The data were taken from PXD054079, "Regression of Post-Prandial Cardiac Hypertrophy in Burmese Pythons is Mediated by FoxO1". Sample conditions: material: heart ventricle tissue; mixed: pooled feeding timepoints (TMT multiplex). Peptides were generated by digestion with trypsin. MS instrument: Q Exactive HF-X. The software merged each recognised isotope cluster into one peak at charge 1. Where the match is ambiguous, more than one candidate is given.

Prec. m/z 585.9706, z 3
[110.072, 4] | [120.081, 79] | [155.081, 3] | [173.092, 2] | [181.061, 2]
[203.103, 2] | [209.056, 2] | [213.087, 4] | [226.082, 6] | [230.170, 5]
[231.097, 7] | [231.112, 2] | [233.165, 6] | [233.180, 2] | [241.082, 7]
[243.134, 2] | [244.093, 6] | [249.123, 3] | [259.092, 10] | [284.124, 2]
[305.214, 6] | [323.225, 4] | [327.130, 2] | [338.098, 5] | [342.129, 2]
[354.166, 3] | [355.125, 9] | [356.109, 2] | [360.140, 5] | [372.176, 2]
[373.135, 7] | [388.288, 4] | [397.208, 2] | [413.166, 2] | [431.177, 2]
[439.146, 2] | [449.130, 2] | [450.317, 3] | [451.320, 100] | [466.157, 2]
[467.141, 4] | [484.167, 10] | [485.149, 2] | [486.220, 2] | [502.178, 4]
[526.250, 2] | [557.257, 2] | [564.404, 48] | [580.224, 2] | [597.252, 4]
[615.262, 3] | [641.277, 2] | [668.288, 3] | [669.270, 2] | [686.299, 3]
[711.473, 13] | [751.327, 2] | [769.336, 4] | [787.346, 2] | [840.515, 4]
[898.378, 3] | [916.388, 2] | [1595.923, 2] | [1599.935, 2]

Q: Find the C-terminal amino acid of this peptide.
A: Lysine (K).

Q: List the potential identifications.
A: ENEELATEEFLK[TMTpro] - near certain, 99%

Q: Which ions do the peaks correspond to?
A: 451.320 (y1), 564.404 (y2), 711.473 (y3), 840.515 (y4), 244.093 (b2), 373.135 (b3), 502.178 (b4), 615.262 (b5), 686.299 (b6), 787.346 (b7), 916.388 (b8), 226.082 (b2-H2O), 355.125 (b3-H2O), 356.109 (b3-NH3), 484.167 (b4-H2O), 485.149 (b4-NH3), 597.252 (b5-H2O), 668.288 (b6-H2O), 669.270 (b6-NH3), 769.336 (b7-H2O), 898.378 (b8-H2O), 155.081 (internal AT-H2O), 173.092 (internal AT), 203.103 (internal TE-CO), 213.087 (internal TE-H2O), 231.097 (internal TE), 241.082 (internal EE-H2O), 243.134 (internal EL), 259.092 (internal EE), 342.129 (internal TEE-H2O), 354.166 (internal EEL-H2O), 360.140 (internal TEE), 372.176 (internal EEL), 431.177 (internal ATEE), 486.220 (internal NEEL), 120.081 (imm F), 305.214 (tag ion)

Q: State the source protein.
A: Fructose-bisphosphate aldolase (ALDOC, A0A9F2RCU9), residues 328 to 339.

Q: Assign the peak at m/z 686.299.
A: The ion at m/z 686.299 is b6, corresponding to the first 6 residues (ENEELA), charge 1+.

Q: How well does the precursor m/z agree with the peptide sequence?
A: Against the calculated m/z of 585.9706, the error is 0.0 ppm.

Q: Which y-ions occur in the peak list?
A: y1, y2, y3 and y4.